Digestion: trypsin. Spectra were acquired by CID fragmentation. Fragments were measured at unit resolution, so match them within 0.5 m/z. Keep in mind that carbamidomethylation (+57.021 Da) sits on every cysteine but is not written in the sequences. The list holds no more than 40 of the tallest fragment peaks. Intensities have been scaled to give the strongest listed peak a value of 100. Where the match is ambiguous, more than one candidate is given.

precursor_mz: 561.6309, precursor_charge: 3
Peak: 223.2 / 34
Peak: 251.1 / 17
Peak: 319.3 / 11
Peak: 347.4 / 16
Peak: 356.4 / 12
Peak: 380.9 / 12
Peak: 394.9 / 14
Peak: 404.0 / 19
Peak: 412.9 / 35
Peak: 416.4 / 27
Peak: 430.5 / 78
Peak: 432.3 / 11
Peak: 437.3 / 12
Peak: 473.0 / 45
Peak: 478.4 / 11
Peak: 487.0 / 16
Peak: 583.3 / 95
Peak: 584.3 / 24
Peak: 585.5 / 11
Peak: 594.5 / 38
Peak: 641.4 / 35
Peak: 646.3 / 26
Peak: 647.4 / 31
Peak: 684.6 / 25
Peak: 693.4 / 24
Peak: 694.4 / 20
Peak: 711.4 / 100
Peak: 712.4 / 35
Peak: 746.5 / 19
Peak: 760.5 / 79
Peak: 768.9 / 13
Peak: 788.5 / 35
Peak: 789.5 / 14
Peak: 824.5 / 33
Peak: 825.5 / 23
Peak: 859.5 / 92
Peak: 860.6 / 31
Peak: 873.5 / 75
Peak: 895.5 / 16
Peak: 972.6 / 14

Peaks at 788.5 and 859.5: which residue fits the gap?
Gap 71.0: alanine (A), residue mass 71.0.

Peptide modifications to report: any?
No, there is none to report.

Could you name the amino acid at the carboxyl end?
Lysine [K].

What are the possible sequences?
IREEIFALQSGYEK - 0.99

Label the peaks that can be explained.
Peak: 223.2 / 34 ?
Peak: 251.1 / 17 ?
Peak: 319.3 / 11 ?
Peak: 347.4 / 16 ?
Peak: 356.4 / 12 y(6) 2+
Peak: 380.9 / 12 ?
Peak: 394.9 / 14 b(6) 2+
Peak: 404.0 / 19 y(7)-H2O 2+
Peak: 412.9 / 35 y(7) 2+
Peak: 416.4 / 27 ?
Peak: 430.5 / 78 b(7) 2+
Peak: 432.3 / 11 ?
Peak: 437.3 / 12 ?
Peak: 473.0 / 45 ?
Peak: 478.4 / 11 ?
Peak: 487.0 / 16 b(8) 2+
Peak: 583.3 / 95 y(5)
Peak: 584.3 / 24 y(5) 13C
Peak: 585.5 / 11 ?
Peak: 594.5 / 38 b(10) 2+
Peak: 641.4 / 35 b(5)
Peak: 646.3 / 26 ?
Peak: 647.4 / 31 ?
Peak: 684.6 / 25 ?
Peak: 693.4 / 24 y(6)-H2O
Peak: 694.4 / 20 ?
Peak: 711.4 / 100 y(6)
Peak: 712.4 / 35 y(6) 13C
Peak: 746.5 / 19 ?
Peak: 760.5 / 79 ?
Peak: 768.9 / 13 b(13) 2+
Peak: 788.5 / 35 b(6)
Peak: 789.5 / 14 b(6) 13C
Peak: 824.5 / 33 y(7)
Peak: 825.5 / 23 ?
Peak: 859.5 / 92 b(7)
Peak: 860.6 / 31 b(7) 13C
Peak: 873.5 / 75 ?
Peak: 895.5 / 16 y(8)
Peak: 972.6 / 14 b(8)

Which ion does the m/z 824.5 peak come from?
At m/z 824.5: y(7), corresponding to the last 7 residues (LQSGYEK), charge 1+.

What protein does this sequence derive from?
Uncharacterized protein (B9G79_07445, A0A1Z3N7K0, Bdellovibrio bacteriovorus), residues 305 to 318.

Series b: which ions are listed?
b5, b6, b7, b8, b10 and b13.